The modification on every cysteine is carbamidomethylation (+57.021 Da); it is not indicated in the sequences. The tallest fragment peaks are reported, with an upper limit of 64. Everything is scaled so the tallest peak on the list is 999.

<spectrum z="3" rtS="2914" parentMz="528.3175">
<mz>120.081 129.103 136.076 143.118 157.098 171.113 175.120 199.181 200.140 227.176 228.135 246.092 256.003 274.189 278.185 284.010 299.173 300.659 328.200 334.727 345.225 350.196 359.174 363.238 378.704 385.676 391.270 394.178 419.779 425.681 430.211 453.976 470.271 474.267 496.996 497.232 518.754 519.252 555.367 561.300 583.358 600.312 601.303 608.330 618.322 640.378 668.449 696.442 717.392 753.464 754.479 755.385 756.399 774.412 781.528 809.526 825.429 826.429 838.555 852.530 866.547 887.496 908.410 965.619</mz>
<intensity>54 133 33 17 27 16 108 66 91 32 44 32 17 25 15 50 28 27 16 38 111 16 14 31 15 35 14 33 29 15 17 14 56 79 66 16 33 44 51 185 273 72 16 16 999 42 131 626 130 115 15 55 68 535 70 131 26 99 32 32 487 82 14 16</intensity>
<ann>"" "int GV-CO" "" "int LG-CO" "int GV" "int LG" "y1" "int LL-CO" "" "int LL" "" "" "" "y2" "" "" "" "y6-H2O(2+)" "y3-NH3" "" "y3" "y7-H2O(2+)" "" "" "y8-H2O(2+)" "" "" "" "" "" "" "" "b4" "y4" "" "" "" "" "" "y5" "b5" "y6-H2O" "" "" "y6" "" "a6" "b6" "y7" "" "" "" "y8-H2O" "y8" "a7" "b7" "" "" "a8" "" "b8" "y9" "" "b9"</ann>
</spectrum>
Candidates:
#1 ARELLLLGVGSEAVR (99%)
Elemental formula: C69H123N21O21 | Calculated monoisotopic mass: 1581.9202 Da | Intensity explained: 79% | Bond coverage: 11 of 14 | Species: Homo sapiens | Precursor neutral mass: 1581.931 Da | Order taken from the database: A1-L4

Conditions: This sample is of Homo sapiens origin. Enzyme: trypsin. Ions fragmented via HCD.